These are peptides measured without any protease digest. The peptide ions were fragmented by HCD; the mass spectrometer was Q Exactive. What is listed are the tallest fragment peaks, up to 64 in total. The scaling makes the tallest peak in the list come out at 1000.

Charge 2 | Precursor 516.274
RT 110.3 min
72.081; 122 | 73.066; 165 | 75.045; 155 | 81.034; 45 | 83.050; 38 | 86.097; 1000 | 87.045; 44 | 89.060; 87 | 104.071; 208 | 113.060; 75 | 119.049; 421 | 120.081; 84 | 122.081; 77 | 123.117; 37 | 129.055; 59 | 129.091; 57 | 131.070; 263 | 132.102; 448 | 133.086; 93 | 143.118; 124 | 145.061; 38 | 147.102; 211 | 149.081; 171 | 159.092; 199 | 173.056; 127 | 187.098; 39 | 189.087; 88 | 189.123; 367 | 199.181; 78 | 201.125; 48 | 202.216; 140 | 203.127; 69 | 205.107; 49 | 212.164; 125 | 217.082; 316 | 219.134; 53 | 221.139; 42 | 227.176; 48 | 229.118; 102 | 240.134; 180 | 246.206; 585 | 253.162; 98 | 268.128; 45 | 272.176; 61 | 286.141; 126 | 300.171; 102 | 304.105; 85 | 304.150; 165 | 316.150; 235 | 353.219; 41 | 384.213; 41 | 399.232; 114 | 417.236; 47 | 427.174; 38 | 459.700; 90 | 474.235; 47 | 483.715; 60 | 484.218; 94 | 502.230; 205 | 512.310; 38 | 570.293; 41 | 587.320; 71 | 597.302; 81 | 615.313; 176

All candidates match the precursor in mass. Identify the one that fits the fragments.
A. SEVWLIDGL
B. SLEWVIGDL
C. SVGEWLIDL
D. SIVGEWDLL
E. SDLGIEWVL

A, which is SEVWLIDGL. b and y ions with a match: 8 for A, 5 for B, 1 for C, 2 for D and 2 for E.

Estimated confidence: confident, 99%
Peak assignments:
132.102	y1
189.123	y2
304.150	y3
417.236	y4
217.082	b2
316.150	b3
502.230	b4
615.313	b5
286.141	y3-H2O
512.310	y5-H2O
484.218	b4-H2O
597.302	b5-H2O
189.087	a2
474.235	a4
587.320	a5
145.061	internal-DG-CO
173.056	internal-DG
199.181	internal-LI-CO
201.125	internal-EV-CO
227.176	internal-LI
229.118	internal-EV
272.176	internal-WL-CO
300.171	internal-WL
72.081	imm. V
86.097	imm. L/I
159.092	imm. W